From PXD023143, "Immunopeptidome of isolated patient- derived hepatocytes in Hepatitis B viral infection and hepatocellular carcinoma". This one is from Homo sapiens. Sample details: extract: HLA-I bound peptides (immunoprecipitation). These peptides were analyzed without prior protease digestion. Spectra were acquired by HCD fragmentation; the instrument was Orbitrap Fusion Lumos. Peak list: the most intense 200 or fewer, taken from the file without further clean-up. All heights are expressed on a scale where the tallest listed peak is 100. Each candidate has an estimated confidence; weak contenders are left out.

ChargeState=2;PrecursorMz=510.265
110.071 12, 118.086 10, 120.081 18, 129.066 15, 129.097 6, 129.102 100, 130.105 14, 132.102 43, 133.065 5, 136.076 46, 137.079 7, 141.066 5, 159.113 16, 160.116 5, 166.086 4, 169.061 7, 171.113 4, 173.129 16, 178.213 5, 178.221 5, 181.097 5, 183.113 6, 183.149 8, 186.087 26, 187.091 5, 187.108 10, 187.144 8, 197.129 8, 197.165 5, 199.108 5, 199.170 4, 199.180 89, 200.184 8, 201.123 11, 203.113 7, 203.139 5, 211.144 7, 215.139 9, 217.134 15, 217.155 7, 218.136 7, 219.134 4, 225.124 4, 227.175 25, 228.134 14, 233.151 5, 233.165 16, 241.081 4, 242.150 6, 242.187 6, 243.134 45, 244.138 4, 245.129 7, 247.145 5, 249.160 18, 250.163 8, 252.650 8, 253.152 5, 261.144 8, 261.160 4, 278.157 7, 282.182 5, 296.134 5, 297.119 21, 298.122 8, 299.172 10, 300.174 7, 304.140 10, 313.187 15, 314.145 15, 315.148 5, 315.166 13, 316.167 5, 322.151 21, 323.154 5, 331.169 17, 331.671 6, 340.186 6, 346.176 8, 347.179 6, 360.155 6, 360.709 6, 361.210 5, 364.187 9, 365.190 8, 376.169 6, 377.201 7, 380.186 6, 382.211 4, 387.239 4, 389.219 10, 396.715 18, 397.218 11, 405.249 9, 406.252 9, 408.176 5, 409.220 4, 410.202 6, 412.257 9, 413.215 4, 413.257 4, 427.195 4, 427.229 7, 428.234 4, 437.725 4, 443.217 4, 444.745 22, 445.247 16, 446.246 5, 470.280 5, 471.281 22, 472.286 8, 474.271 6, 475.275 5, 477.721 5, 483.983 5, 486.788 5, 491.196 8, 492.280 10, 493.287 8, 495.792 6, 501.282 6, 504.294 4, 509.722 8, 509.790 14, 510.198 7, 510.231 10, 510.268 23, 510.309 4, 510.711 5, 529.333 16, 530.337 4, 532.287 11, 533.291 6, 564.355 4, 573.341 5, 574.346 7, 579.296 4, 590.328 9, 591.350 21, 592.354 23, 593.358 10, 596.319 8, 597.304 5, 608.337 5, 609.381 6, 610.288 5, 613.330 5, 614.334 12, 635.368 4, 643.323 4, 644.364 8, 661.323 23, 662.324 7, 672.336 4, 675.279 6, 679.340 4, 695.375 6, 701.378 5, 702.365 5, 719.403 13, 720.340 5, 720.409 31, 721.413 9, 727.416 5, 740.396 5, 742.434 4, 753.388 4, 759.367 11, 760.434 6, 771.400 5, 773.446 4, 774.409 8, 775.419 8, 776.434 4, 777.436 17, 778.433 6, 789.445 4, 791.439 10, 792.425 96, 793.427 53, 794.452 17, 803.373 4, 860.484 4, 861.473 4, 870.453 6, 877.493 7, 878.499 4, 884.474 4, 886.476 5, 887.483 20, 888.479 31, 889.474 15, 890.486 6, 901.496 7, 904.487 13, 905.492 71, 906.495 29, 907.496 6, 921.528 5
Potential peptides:
1) MPFDPSKVV [probable]
PTMs: none | Molecular formula: C47H74N10O13S | Matched intensity: 10% | Protein: Filamin-B (FLNB, O75369) | Position in protein: 1129-1137 | Order taken from the database: P5-S6
Peak annotations: 118.086 -> y1; 217.155 -> y2; 529.333 -> y5; 644.364 -> y6; 791.439 -> y7; 888.479 -> y8; 444.745 -> y8²⁺; 376.169 -> b3; 491.196 -> b4; 675.279 -> b6; 803.373 -> b7; 774.409 -> y7-NH3; 443.217 -> b8-NH3²⁺; 510.268 -> precursor²⁺; 120.081 -> Imm-F; 445.247 -> y8²⁺ M+1; 530.337 -> y5 M+1; 889.474 -> y8 M+1; 890.486 -> y8 M+2